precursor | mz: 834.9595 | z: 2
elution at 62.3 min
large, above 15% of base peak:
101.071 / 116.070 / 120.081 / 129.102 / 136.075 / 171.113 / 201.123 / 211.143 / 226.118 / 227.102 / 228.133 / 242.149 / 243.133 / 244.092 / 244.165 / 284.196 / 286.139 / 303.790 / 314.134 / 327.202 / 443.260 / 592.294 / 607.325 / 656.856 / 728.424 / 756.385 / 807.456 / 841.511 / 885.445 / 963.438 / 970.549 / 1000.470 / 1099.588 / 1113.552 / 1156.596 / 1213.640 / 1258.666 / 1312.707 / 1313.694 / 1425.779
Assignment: KGTITNILEENVLQP, 0.99
PTMs: none
Calculated monoisotopic mass: 1667.9094 Da
Precursor mass error: -3.0 ppm
Matched intensity: 40%
Backbone bonds with an ion: 8 of 14
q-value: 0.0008
Source protein: T-complex protein 1 subunit delta (LOC116287567, A0A6P8HBP9)
Location: 495-509
Measured neutral mass: 1667.904 Da
Termini: one end was not made by the enzyme
Fragment assignments:
101.071: immonium Q
116.070: y1
226.118: y2-H2O
227.102: y2-NH3
327.202: internal-NVL
607.325: b11++
656.856: b12++
728.424: b7
841.511: b8
970.549: b9
1099.588: b10
1213.640: b11
1312.707: b12
1425.779: b13

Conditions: Sample organism: Actinia fragacea. The sample: extract: SDT buffer protein extract, trypsin digest. Proteins were proteolysed with trypsin. Fragmentation by HCD; spectra measured on Q Exactive HF.